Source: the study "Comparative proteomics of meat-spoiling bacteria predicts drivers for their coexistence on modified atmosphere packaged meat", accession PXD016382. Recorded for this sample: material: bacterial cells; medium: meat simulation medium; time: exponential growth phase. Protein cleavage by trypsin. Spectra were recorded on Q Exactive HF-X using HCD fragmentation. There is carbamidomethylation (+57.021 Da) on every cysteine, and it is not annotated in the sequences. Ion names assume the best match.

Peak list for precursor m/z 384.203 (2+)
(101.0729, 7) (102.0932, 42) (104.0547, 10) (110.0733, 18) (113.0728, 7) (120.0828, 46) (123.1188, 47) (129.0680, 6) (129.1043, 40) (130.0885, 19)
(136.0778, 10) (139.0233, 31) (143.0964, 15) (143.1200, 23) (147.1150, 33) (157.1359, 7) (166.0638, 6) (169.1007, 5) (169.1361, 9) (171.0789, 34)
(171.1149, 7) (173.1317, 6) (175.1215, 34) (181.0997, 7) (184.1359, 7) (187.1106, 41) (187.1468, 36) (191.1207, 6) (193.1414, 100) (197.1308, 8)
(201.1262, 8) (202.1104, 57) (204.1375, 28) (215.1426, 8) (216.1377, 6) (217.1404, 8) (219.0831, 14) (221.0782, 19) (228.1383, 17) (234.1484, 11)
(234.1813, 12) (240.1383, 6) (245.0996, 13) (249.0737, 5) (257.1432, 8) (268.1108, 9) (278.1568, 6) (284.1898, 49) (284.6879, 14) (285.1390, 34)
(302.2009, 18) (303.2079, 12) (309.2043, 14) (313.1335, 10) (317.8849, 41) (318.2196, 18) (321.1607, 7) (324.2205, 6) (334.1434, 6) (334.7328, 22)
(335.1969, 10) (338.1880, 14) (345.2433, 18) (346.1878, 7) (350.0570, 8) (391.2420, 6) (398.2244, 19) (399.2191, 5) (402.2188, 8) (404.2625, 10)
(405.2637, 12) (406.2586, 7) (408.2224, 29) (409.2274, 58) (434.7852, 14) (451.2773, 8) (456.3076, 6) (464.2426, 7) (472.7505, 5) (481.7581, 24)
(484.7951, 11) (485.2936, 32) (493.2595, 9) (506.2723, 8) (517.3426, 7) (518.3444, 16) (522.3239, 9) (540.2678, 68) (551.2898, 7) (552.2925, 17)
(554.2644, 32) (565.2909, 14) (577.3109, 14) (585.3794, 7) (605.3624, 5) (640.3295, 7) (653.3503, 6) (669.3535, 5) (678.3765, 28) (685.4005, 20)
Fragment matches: y1+ +R (175.1215); y2+ +Y (338.1880); y3+ +A (409.2274); y4+ +M (540.2678); y5+ +L (653.3503); b3+ +GGL (228.1383); y2-NH3+ (321.1607); immonium M (104.0547); immonium Y (136.0778)
Putative peptide: GGLMAYR (confidence 90%)
PTMs: none
Elemental formula: C33H54N10O9S
Matched intensity: 13%
Precursor neutral mass: 766.391 Da
Order not shown by the fragments: none